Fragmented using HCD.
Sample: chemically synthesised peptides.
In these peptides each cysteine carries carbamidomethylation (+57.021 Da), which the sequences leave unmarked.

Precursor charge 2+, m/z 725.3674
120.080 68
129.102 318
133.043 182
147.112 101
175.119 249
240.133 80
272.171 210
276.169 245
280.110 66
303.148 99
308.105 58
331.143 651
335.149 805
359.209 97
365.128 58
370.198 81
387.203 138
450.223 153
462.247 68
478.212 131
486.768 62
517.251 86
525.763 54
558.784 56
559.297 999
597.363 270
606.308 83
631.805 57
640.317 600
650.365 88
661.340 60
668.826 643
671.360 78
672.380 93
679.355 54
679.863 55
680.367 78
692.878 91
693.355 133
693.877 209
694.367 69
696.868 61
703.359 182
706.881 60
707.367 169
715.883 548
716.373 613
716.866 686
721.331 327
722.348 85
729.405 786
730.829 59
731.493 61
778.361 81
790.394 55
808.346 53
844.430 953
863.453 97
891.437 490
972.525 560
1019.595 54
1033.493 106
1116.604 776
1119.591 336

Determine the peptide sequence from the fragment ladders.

Precursor at m/z 725.3674 and 2+, hence neutral mass 1448.720 Da.

y series from the C-terminal end, starting value H2O + H+ (19.018):
y1 175.119: +156.101 = R
y2 276.169: +101.050 = T
y3 462.247: +186.078 = W
y4 559.297: +97.050 = P
y5 672.380: +113.083 = L/I
y6 729.405: +57.025 = G
y7 844.430: +115.025 = D
y8 972.525: +128.095 = K
y9 1119.591: +147.066 = F
Last y ion to MH+: 330.14 = a gap of unknown composition

b ladder, read from the N-terminal end, beginning with a proton (1.007):
b ion 331.143: +330.136 = a gap of unknown composition
b ion 478.212: +147.069 = F
b ion 606.308: +128.096 = K
b ion 721.331: +115.023 = D
b ion 778.361: +57.030 = G
b ion 891.437: +113.076 = L/I

That gives {330.136}FKDGLPWTR; these steps do not settle the rest. L stands for leucine or isoleucine, which have the same mass.

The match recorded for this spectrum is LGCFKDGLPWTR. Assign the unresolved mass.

330.136 = LGC(+57.02) (calculated 330.136)
Whole peptide: calculated 1448.723 Da, measured 1448.720.

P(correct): 0.99
Peaks accounted for:
imm(F)	120.08
imm(C(cam))	133.04
y1	175.12
y2	276.17
int(CF-CO)	280.11
a3	303.15
int(CF)	308.11
b3	331.14
int(GCF)	365.13
y3	462.25
b4	478.21
y8^2+	486.77
y4	559.30
b5	606.31
y10-NH3^2+	631.81
y10^2+	640.32
y11^2+	668.83
y5	672.38
p-H2O^2+	716.37
p-NH3^2+	716.87
b6	721.33
y6	729.41
b7	778.36
y7	844.43
b8	891.44
y8	972.53
y9	1119.59